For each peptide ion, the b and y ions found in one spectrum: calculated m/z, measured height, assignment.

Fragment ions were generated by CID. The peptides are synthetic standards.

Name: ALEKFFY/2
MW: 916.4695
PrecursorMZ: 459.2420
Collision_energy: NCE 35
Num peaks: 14
182.081 39 y1
185.128 35 b2
295.171 4 b5++
314.171 5 b3
329.150 7 y2
367.181 2 y5++
368.705 3 b6++
423.723 32 y6++
442.266 19 b4
476.218 2 y3
589.334 7 b5
604.313 11 y4
733.356 100 y5
736.403 61 b6

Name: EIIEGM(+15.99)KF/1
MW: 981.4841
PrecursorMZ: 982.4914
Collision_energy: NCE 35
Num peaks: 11
294.181 11 y2
356.218 1 b3
441.217 17 y3
485.261 10 b4
498.238 77 y4
542.282 13 b5
627.281 66 y5
689.317 35 b6
740.365 100 y6
817.412 47 b7
853.449 30 y7

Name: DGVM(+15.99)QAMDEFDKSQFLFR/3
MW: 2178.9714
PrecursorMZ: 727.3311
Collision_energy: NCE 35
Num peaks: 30
272.124 5 b3
322.187 2 y2
419.159 6 b4
435.271 4 y3
463.266 5 y7++
520.780 2 y8++
547.218 3 b5
582.340 13 y4
594.314 8 y9++
618.255 4 b6
658.835 6 y10++
692.281 3 b12++
710.398 7 y5
716.349 11 y11++
749.296 2 b7
781.869 44 y12++
797.430 5 y6
799.827 2 b14++
817.388 51 y13++
864.323 5 b8
873.361 14 b15++
881.417 54 y14++
925.525 2 y7
929.903 2 b16++
954.935 100 y15++
993.365 2 b9
1003.437 2 b17++
1004.469 3 y16++
1040.552 4 y8
1255.461 1 b11

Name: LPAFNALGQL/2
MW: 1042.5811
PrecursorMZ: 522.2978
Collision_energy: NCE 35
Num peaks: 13
260.160 5 y2
282.181 4 b3
317.182 26 y3
429.250 8 b4
430.266 22 y4
501.303 19 y5
543.293 16 b5
614.330 33 b6
615.346 13 y6
727.414 100 b7
762.414 1 y7
784.435 15 b8
912.494 70 b9

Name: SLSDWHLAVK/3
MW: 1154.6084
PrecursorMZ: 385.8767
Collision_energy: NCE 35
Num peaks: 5
201.123 10 b2
377.224 10 y6++
434.737 2 y7++
478.253 100 y8++
534.795 2 y9++

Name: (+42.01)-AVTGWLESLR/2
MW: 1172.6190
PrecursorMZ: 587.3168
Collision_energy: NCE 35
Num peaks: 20
175.119 7 y1
213.123 14 b2
288.203 22 y2
314.171 24 b3
371.193 24 b4
375.235 74 y3
402.224 2 y6++
430.735 1 y7++
481.259 75 y8++
504.278 100 y4
530.793 54 y9++
557.272 69 b5
617.362 79 y5
670.356 75 b6
799.398 44 b7
803.441 56 y6
860.462 67 y7
886.430 20 b8
961.510 30 y8
999.515 7 b9

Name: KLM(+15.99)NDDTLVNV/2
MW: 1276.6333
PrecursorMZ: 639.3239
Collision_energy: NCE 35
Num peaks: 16
232.129 32 y2
331.198 10 y3
389.222 3 b3
444.282 2 y4
474.229 9 b8++
503.265 1 b4
523.763 37 b9++
545.329 4 y5
580.784 39 b10++
618.292 3 b5
733.319 3 b6
834.366 7 b7
889.426 1 y8
947.450 39 b8
1046.519 100 b9
1160.562 2 b10

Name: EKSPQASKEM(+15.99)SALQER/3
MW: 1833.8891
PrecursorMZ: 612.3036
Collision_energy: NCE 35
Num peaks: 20
258.145 4 b2
304.162 1 y2
308.674 5 y5++
345.177 7 b3
432.220 4 y3
545.304 8 y4
554.277 5 y9++
566.769 1 b10++
570.288 2 b5
597.793 9 y10++
616.341 2 y5
633.311 19 y11++
697.341 4 y12++
703.373 6 y6
728.357 2 b7
745.867 100 y13++
789.383 94 y14++
830.896 3 b15++
850.409 3 y7
979.451 2 y8

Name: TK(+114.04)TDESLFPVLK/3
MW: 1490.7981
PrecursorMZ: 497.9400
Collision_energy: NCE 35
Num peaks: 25
172.600 2 b2++
228.663 2 y4++
260.197 2 y2
302.197 15 y5++
344.193 5 b2
345.159 5 b5++
359.265 17 y3
388.675 14 b6++
402.255 14 y7++
445.241 42 b3
456.318 42 y4
466.776 1 y8++
518.751 18 b8++
524.290 1 y9++
560.267 3 b4
567.277 1 b9++
574.814 6 y10++
603.386 100 y5
616.812 3 b10++
673.354 9 b11++
689.310 12 b5
716.471 13 y6
776.342 20 b6
803.503 3 y7
889.426 9 b7

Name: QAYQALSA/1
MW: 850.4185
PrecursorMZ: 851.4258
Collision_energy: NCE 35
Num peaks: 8
363.166 7 b3
489.267 7 y5
491.225 8 b4
562.262 17 b5
652.330 15 y6
675.346 100 b6
723.367 1 y7
762.378 64 b7

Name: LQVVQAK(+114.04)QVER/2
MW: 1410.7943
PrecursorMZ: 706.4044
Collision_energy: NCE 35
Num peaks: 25
242.150 40 b2
304.162 14 y2
341.218 43 b3
403.230 17 y3
422.735 1 y6++
440.287 18 b4
441.264 3 b7++
486.765 5 y7++
505.293 1 b8++
531.289 37 y4
536.299 12 y8++
568.345 9 b5
585.833 45 y9++
619.349 1 b10++
639.382 15 b6
649.862 42 y10++
773.426 51 y5
844.464 68 y6
881.520 18 b7
972.522 100 y7
1009.579 8 b8
1071.591 68 y8
1108.647 15 b9
1170.659 46 y9
1237.690 15 b10